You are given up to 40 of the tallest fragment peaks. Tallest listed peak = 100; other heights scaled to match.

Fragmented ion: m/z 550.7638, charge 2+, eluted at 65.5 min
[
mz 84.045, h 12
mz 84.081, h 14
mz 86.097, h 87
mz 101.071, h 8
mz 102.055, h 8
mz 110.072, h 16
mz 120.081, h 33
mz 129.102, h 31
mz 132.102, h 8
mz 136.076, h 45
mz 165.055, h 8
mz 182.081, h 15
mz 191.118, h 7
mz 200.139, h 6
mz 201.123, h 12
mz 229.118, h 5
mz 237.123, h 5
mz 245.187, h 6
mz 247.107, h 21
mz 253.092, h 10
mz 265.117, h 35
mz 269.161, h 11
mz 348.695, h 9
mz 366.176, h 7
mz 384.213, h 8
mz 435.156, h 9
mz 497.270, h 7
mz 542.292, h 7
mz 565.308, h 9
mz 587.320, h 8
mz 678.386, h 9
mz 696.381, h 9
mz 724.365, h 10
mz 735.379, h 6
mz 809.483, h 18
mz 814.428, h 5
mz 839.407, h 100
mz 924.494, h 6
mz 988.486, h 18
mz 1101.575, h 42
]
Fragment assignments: 237.123 (y(2) +AF), 735.379 (y(6)), 191.118 (a(2)), 84.045 (immonium Q-17), 101.071 (immonium Q), 120.081 (immonium F)
Ranked matches:
1) AFM[Oxidation]DQVRAF [0.90]
Molecular formula: C49H73N13O14S
Theoretical neutral mass: 1099.5121 Da
Backbone bonds with an ion: 2 of 8
Source protein: Nuclear receptor subfamily 2 group F member 6 (NR2F6, P10588)
Location: 277-285
Observed mass: 1099.513 Da

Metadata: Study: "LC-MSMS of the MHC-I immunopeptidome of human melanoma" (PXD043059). The specimen is from Homo sapiens. Experimental condition: extract: MHC class I immunoprecipitated peptides. No protease was added before measurement. Instrument used: orbitrap.